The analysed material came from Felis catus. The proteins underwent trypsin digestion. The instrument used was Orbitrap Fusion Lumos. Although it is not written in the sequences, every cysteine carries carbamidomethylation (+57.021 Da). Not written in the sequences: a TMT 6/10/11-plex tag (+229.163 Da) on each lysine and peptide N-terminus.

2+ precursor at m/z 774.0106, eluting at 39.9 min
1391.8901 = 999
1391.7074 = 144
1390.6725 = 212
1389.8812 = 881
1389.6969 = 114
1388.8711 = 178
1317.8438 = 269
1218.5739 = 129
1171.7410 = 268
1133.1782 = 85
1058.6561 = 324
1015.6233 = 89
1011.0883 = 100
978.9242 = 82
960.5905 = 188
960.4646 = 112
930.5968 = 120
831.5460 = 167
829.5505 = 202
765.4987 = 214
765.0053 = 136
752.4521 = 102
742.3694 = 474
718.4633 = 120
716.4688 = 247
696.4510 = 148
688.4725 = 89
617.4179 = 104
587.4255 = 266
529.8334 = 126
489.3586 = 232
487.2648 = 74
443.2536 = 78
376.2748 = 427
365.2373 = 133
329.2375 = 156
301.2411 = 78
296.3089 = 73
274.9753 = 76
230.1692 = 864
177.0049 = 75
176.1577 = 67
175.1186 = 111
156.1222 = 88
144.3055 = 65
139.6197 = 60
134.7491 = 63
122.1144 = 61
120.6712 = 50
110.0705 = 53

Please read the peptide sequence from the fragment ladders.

Precursor at m/z 774.0106 and 2+, hence neutral mass 1546.007 Da.

Here is the y series, read from the C-terminus and starting from water plus a proton (19.018):
y1 376.2748: +357.2570 = K(+229.16)
y2 489.3586: +113.0838 = L/I
y3 617.4179: +128.0593 = Q
y4 718.4633: +101.0454 = T
y5 831.5460: +113.0827 = L/I
y6 960.5905: +129.0445 = E
From the last y ion to the intact peptide (MH+): 586.42 = K(+229.16) with the terminal +229.16

b ions in order from the N-terminus, measured from a proton (1.007):
b1 587.4255: +586.4182 = K(+229.16) with the terminal +229.16
b2 716.4688: +129.0433 = E
b3 829.5505: +113.0817 = L/I
b4 930.5968: +101.0463 = T
b5 1058.6561: +128.0593 = Q
b6 1171.7410: +113.0849 = L/I
From the end of the b ladder to the whole peptide (MH+, less water): 357.26 = K(+229.16)

Result: KELTQIK, 1546.006 Da (calculated). The steps do not tell L from I, so the letters chosen there are not shown by the ladders.

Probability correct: 99%
Marked peaks:
  230.1692 intact tag
  376.2748 y1
  1058.6561 b5
  1171.7410 b6
  587.4255 b1
  716.4688 b2
  489.3586 y2
  765.4987 precursor-NH3 2+
  829.5505 b3
  960.5905 y6
  831.5460 y5
  765.0053 precursor-H2O 2+
  529.8334 b5 2+
  930.5968 b4
  718.4633 y4
  617.4179 y3
  688.4725 a2